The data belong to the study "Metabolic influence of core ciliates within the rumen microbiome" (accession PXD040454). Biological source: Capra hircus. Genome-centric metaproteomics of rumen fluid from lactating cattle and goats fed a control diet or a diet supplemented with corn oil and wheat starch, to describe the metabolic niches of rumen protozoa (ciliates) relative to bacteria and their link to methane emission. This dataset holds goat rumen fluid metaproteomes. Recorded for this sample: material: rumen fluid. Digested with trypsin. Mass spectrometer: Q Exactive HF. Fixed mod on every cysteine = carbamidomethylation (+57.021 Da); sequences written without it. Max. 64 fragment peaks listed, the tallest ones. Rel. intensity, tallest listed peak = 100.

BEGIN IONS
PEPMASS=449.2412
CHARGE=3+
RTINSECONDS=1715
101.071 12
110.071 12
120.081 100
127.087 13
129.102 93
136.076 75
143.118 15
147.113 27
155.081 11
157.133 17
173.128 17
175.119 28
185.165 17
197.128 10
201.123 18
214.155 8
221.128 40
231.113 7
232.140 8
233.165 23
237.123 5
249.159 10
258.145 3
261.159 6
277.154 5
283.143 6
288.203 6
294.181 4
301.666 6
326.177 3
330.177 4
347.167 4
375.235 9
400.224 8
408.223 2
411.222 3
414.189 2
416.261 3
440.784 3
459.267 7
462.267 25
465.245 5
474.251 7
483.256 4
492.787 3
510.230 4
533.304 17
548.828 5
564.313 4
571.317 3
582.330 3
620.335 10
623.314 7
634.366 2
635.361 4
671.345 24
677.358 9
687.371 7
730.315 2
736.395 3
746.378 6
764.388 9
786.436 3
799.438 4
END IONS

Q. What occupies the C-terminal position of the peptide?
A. R (arginine).

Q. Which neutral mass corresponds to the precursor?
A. 1344.702 Da, where the mass equals 3 times (m/z − 1.00728).

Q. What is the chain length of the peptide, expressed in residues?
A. 15 residues long.

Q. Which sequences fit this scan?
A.
1. GPSLAGVSGSASSIR - high

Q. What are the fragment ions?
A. 127.087: a2, 155.081: b2, 175.119: y1, 288.203: y2, 301.666: y6-18^2+, 330.177: y7-18^2+, 375.235: y3, 408.223: b5-18, 462.267: y4, 465.245: b6-18, 483.256: b6, 533.304: y5, 564.313: b7-18, 582.330: b7, 620.335: y6, 677.358: y7, 746.378: y8-18, 764.388: y8